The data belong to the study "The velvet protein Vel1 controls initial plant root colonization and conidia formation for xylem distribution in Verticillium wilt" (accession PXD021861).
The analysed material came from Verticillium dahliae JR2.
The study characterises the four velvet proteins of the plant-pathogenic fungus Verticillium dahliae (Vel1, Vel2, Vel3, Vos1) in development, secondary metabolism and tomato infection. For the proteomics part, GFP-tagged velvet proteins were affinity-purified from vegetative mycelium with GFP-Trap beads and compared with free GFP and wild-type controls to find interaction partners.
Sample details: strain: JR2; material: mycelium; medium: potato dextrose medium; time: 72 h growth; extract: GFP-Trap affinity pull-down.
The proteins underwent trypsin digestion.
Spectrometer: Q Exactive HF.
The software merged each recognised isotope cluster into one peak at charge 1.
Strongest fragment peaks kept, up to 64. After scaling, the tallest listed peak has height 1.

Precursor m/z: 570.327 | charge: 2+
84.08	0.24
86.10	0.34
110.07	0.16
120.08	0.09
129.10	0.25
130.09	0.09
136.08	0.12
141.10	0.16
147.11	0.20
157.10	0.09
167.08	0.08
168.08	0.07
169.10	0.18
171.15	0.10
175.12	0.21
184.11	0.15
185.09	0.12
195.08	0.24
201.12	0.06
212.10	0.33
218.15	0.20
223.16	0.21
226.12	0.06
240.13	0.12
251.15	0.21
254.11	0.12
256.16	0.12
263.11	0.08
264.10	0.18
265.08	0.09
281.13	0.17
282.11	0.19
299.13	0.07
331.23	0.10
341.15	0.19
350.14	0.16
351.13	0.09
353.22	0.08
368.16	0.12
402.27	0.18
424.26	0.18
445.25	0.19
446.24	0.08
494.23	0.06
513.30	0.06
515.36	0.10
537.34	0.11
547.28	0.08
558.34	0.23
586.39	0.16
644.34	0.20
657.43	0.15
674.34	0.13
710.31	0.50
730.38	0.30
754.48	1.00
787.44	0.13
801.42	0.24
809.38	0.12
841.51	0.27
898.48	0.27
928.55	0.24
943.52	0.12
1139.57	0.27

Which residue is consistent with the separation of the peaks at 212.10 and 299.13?
A difference of 87.03 is observed; it matches serine (S), residue mass 87.03.

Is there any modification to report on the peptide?
None.

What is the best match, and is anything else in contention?
NPSSPAALALAK
Posterior probability: 0.99
Lower-ranked matches: none in contention

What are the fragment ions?
147.11 -> y1 | 218.15 -> y2 | 331.23 -> y3 | 402.27 -> y4 | 515.36 -> y5 | 586.39 -> y6 | 657.43 -> y7 | 754.48 -> y8 | 841.51 -> y9 | 928.55 -> y10 | 513.30 -> y11(2+) | 212.10 -> b2 | 299.13 -> b3 | 129.10 -> y1-H2O | 130.09 -> y1-NH3 | 201.12 -> y2-NH3 | 195.08 -> b2-NH3 | 281.13 -> b3-H2O | 282.11 -> b3-NH3 | 368.16 -> b4-H2O | 184.11 -> a2 | 240.13 -> int(PAA) | 256.16 -> int(AAL) | 353.22 -> int(PAAL) | 424.26 -> int(PAALA) | 537.34 -> int(PAALAL) | 84.08 -> immonium K-NH3 | 86.10 -> immonium L/I

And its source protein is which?
NmrA-like domain-containing protein (BJF96_g3526, A0AA44WKW7), residues 41 to 52; number of other genes with the same peptide: 1.